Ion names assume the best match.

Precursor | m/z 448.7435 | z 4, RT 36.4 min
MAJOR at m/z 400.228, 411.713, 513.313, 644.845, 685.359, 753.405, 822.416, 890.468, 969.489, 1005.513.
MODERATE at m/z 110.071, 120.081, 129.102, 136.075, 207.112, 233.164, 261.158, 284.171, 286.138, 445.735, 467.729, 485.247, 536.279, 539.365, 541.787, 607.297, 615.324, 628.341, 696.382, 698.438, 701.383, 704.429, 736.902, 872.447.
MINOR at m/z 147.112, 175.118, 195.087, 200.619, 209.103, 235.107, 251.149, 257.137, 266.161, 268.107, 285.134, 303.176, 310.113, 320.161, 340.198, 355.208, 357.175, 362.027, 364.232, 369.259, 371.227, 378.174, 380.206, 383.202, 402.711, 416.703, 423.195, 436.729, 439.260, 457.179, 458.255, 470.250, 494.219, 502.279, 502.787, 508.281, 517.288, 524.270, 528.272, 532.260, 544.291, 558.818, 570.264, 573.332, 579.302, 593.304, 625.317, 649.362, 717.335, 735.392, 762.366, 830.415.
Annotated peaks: 147.112 y1 +K | 284.171 y2 +H | 355.208 y3 +A | 696.382 y6 +PML | 753.405 y7 +G | 890.468 y8 +H | 445.735 y8++ | 502.279 y9++ +I | 558.818 y10++ +I | 644.845 y12++ +GD | 701.383 y13++ +I | 736.902 y14++ +A | 320.161 b3 +GVY | 266.161 y2-H2O | 129.102 a2 | 286.138 internal-IGD | 357.175 internal-AIGD | 364.232 internal-IIH | 110.071 imm H | 136.075 imm Y
Sequence: GVYAIGDIIHGPMLAHK (99%)
Formula: C82H130N22O21S | Calculated mass: 1790.9502 Da | Precursor error: -2.9 ppm | Matched intensity: 27% | Bond coverage: 11 of 16 | Precursor neutral mass: 1790.945 Da | Residues the ladder does not order: G1-Y3, G6-D7, P12-L14

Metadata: The biological source of the sample is Polytomella sp. SAG 198.80. The enzyme used for digestion was trypsin. Instrument: Q Exactive HF.